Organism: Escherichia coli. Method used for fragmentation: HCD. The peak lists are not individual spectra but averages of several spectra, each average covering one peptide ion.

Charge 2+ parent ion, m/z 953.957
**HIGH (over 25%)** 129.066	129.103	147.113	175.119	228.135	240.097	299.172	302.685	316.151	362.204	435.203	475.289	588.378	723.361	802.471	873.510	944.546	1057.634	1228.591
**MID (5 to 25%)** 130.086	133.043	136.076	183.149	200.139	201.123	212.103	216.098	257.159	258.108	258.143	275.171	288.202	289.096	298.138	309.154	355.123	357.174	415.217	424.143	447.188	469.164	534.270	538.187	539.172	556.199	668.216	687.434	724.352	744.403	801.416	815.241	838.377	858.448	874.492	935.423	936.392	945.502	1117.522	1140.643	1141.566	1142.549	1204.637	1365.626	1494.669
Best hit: EQDNSEM(ox)LAADVIISQK
How sure: 0.99
Bonds covered: 12 of 16
Interpreted peaks:
- y1, 147.113
- y2, 275.171
- y3, 362.204
- y4, 475.289
- y5, 588.378
- y6, 687.434
- y7, 802.471
- y8, 873.510
- y9, 944.546
- y10, 1057.634
- y11, 1204.637
- b2, 258.108
- y1-H2O, 129.103
- y1-NH3, 130.086
- y2-H2O, 257.159
- y2-NH3, 258.143
- b2-H2O, 240.097
- b3-H2O, 355.123
- b4-H2O, 469.164
- b5-H2O, 556.199
- int AADV, 357.174